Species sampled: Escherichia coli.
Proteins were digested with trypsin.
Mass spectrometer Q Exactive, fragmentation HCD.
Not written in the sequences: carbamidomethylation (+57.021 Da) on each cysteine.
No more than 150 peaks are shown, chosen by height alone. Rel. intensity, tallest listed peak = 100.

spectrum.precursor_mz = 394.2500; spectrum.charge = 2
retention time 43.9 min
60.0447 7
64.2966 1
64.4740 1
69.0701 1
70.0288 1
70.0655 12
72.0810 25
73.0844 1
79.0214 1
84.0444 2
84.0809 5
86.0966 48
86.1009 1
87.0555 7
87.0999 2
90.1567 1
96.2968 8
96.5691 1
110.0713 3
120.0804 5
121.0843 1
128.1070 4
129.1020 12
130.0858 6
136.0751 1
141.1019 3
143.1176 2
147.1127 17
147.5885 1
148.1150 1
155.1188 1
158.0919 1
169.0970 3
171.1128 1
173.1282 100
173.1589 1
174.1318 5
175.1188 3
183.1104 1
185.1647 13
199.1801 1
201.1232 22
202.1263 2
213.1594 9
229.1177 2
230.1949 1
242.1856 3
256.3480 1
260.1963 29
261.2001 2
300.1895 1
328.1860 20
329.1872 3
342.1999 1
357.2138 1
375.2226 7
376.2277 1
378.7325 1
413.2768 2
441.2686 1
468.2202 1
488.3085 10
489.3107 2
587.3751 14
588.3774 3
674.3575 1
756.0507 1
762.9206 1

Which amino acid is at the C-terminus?
The residue is lysine (K).

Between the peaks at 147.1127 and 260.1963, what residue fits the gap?
The interval measures 113.0836 and matches leucine or isoleucine (L/I), residue mass 113.0841.

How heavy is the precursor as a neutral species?
It is 786.485 Da, since (m/z − 1.00728) × 2 gives that value.

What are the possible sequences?
SLVLDIK
Estimated confidence: 0.99

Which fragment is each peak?
y1 at 147.11, y2 at 260.20, y3 at 375.22, y4 at 488.31, y5 at 587.38, b2 at 201.12, b3 at 300.19, b4 at 413.28, y1-H2O at 129.10, y1-NH3 at 130.09, y2-H2O at 242.19, y3-H2O at 357.21, b2-H2O at 183.11, a1 at 60.04, a2 at 173.13, int(LV-CO) at 185.16, int(LV) at 213.16, int(LD) at 229.12, int(VLD) at 328.19, int(LDI) at 342.20, int(LVLD) at 441.27, imm. V at 72.08, imm. K-NH3 at 84.08, imm. L/I at 86.10, imm. V 13C at 73.08, imm. L/I 13C at 87.10, y1 13C at 148.12, a2 13C at 174.13, b2 13C at 202.13, y2 13C at 261.20, int(VLD) 13C at 329.19, y3 13C at 376.23, y4 13C at 489.31, y5 13C at 588.38

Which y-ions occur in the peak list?
y1, y2, y3, y4 and y5.